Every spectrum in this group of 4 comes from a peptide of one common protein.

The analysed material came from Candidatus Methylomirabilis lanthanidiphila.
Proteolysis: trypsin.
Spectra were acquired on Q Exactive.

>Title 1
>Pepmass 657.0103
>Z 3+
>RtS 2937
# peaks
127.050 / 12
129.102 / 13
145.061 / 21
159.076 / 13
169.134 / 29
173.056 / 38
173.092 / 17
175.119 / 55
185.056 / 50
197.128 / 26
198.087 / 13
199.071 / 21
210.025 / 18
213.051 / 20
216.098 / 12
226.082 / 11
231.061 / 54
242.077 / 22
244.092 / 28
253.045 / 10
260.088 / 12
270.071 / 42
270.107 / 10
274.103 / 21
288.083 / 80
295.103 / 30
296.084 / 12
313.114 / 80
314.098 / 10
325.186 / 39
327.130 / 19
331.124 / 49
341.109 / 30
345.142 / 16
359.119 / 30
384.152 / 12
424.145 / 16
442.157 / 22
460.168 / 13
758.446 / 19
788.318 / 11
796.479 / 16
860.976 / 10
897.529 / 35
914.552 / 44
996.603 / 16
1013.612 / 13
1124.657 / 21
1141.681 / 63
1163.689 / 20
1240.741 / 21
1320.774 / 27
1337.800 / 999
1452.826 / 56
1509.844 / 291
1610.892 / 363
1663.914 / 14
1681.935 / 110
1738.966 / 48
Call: DDGATGDPVQVTGLALGARR, firm
Peak annotations:
175.12: y1
914.55: y9
1013.61: y10
1141.68: y11
1240.74: y12
1337.80: y13
1452.83: y14
1509.84: y15
1610.89: y16
1681.94: y17
1738.97: y18
231.06: b2
288.08: b3
359.12: b4
460.17: b5
796.48: y8-NH3
897.53: y9-NH3
996.60: y10-NH3
1124.66: y11-NH3
1320.77: y13-NH3
1663.91: y17-H2O
860.98: y18-H2O++
213.05: b2-H2O
270.07: b3-H2O
341.11: b4-H2O
442.16: b5-H2O
260.09: a3
331.12: a4
145.06: int(DG-CO)
159.08: int(TG)
169.13: int(PV-CO)
173.06: int(DG)
173.09: int(AT)
197.13: int(PV)
244.09: int(DGA)
270.11: int(GDP)
274.10: int(TGD)
325.19: int(PVQ)
345.14: int(DGAT)

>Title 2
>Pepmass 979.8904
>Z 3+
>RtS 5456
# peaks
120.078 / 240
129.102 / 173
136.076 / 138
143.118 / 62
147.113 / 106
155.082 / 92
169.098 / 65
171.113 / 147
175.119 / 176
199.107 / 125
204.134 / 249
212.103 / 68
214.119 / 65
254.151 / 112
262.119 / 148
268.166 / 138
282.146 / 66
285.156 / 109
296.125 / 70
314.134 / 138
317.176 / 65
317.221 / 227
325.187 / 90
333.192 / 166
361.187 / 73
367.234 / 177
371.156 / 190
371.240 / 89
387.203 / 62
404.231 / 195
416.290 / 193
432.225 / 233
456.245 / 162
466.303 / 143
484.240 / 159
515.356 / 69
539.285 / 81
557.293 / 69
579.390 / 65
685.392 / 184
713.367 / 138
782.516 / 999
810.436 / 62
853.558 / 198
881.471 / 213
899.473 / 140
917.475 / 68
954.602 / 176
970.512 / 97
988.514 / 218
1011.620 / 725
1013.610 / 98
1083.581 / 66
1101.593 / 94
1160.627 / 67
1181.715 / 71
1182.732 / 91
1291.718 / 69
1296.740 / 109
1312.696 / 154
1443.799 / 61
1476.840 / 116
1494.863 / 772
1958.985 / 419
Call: FGGVAPTTSVALGTALPTDGIGTAPGLVVIGK, firm
Peak annotations:
147.11: y1
204.13: y2
317.22: y3
416.29: y4
515.36: y5
782.52: y8
853.56: y9
954.60: y10
1011.62: y11
1181.72: y13
1296.74: y14
1494.86: y16
262.12: b3
361.19: b4
432.23: b5
917.48: b10
988.51: b11
1101.59: b12
1443.80: b16
129.10: y1-H2O
1476.84: y16-H2O
713.37: b8-H2O
899.47: b10-H2O
970.51: b11-H2O
1083.58: b12-H2O
1312.70: b15-H2O
333.19: a4
404.23: a5
143.12: int(VA-CO)
155.08: int(PG)
169.10: int(AP)
171.11: int(VA)
199.11: int(PT)
214.12: int(GGV)
268.17: int(VAP)
285.16: int(GGVA)
296.13: int(PTD-H2O)
314.13: int(PTD)
325.19: int(GVAP)
367.23: int(PGLV)
371.16: int(PTDG)
466.30: int(PGLVV)
484.24: int(PTDGI)
557.29: int(PTTSVA)
579.39: int(PGLVVI)

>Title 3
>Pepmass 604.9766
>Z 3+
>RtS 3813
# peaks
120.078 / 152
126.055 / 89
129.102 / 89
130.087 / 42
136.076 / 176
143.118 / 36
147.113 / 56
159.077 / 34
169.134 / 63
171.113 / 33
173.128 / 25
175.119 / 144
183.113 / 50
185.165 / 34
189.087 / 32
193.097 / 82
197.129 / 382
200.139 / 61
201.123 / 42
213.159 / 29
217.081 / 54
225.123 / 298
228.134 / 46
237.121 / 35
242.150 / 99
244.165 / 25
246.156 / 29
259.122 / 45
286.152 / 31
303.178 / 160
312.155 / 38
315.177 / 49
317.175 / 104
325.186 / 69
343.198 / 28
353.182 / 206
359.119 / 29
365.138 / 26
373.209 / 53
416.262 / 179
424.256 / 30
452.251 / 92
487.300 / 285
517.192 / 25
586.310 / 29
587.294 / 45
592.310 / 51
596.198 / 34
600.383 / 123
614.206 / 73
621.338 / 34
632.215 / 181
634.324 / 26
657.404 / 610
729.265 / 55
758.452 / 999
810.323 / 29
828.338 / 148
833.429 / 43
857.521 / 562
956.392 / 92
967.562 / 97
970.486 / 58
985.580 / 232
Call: DDGATGDPVQVTGLALGAR, firm
Peak annotations:
175.12: y1
246.16: y2
303.18: y3
416.26: y4
487.30: y5
600.38: y6
657.40: y7
758.45: y8
857.52: y9
985.58: y10
359.12: b4
517.19: b6
632.22: b7
729.27: b8
828.34: b9
956.39: b10
286.15: y3-NH3
967.56: y10-H2O
614.21: b7-H2O
810.32: b9-H2O
143.12: int(GL-CO)
159.08: int(TG)
169.13: int(PV-CO)
171.11: int(GL)
173.13: int(VT-CO)
183.11: int(VT-H2O)
197.13: int(PV)
200.14: int(VQ-CO)
201.12: int(VT)
228.13: int(VQ)
242.15: int(GLA)
312.16: int(DPV)
325.19: int(PVQ)
343.20: int(TGLA)
424.26: int(PVQV)

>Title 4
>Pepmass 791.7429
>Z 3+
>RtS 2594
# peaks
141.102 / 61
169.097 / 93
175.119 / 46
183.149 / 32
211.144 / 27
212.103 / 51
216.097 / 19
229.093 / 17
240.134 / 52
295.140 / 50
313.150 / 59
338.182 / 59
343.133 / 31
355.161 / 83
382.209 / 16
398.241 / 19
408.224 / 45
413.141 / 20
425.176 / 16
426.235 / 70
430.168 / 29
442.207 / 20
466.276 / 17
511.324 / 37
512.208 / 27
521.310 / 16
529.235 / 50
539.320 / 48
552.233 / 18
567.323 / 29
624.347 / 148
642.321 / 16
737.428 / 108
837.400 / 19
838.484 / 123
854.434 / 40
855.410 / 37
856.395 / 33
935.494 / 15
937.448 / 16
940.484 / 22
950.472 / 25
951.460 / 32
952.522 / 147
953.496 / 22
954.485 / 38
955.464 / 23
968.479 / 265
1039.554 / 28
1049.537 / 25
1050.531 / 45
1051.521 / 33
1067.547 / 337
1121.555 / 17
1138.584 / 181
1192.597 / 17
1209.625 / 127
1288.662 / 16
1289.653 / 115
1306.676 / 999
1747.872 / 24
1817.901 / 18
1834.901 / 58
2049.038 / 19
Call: LPNTLSGGGGNVPAADNTLGTKYR, firm
Peak annotations:
175.12: y1
338.18: y2
466.28: y3
567.32: y4
624.35: y5
737.43: y6
838.48: y7
952.52: y8
1138.58: y10
1209.63: y11
1747.87: y18
1834.90: y19
2049.04: y21
211.14: b2
426.24: b4
539.32: b5
854.43: b10
968.48: b11
1067.55: b12
1306.68: b15
935.49: y8-NH3
1121.56: y10-NH3
1192.60: y11-NH3
408.22: b4-H2O
521.31: b5-H2O
950.47: b11-H2O
951.46: b11-NH3
1049.54: b12-H2O
1050.53: b12-NH3
1288.66: b15-H2O
1289.65: b15-NH3
183.15: a2
398.24: a4
511.32: a5
940.48: a11
1039.55: a12
141.10: int(PA-CO)
169.10: int(PA)
212.10: int(PN)
216.10: int(NT)
229.09: int(GGN)
240.13: int(PAA)
295.14: int(PNT-H2O)
313.15: int(PNT)
355.16: int(PAAD)
382.21: int(NVPA)

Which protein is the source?
IPTL-CTERM protein sorting domain-containing protein (MELA_00855, A0A564ZIL9).

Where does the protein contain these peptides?
DDGATGDPVQVTGLALGAR (54-72), DDGATGDPVQVTGLALGARR (54-73), LPNTLSGGGGNVPAADNTLGTKYR (150-173), FGGVAPTTSVALGTALPTDGIGTAPGLVVIGK (174-205).

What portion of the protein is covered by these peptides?
They cover 24% of the protein, 76 of its 316 residues.